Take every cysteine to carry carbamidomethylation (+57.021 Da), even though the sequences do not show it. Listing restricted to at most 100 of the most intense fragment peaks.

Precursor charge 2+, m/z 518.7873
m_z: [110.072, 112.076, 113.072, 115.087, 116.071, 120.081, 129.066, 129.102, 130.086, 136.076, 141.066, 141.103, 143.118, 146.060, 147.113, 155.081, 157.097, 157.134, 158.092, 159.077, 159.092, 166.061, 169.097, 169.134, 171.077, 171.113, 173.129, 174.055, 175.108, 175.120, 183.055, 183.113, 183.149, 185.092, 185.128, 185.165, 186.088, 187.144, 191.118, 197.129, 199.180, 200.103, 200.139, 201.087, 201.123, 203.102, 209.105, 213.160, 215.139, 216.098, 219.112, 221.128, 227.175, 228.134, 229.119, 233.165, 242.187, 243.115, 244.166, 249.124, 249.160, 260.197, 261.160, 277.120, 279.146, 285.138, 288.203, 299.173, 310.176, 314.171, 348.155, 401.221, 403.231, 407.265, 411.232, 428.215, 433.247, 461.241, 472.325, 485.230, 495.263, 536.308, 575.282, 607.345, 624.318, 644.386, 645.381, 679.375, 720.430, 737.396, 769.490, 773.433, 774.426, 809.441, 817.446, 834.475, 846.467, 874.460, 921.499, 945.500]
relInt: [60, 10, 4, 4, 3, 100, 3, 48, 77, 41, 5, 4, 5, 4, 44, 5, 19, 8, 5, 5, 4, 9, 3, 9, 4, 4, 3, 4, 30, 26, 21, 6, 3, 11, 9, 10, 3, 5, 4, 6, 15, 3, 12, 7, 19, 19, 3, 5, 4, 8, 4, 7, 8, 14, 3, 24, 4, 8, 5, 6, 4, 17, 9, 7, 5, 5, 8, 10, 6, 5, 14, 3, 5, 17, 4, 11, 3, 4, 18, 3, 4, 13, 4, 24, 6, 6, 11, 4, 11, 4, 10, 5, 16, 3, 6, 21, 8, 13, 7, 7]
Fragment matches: 120.081 immonium F | 130.086 y1-NH3+ | 129.102 y1-H2O+ | 147.113 y1+ | 175.108 a2+ | 607.345 y5+ | 834.475 y7+ | 203.102 b2+ | 407.265 y3+ | 260.197 y2+ | 348.155 internal AEF | 536.308 y4+ | 720.430 y6+ | 428.215 internal NLAE | 185.092 b2-H2O+ | 299.173 internal NLA | 817.446 y7-NH3+ | 314.171 internal LAE | 461.241 internal LAEF | 242.187 y2-H2O+
Peptide candidates: {"TTNLAEFLK": 0.99}
Molecular formula: C47H77N11O15
Cleavages seen: 7 of 8
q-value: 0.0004
Measured neutral mass: 1035.560 Da
Order not shown by the fragments: none

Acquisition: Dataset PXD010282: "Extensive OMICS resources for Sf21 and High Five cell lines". The study's record names Spodoptera frugiperda and Trichoplusia ni. Recorded for this sample: strain: Sf21; material: cells; extract: tryptic peptides, high pH reversed-phase prefractionated; method: MaxQuant Andromeda peak list, HCD FTMS. Proteins were digested with trypsin. Where isotope peaks gave a fragment's charge, it was converted to its singly charged m/z.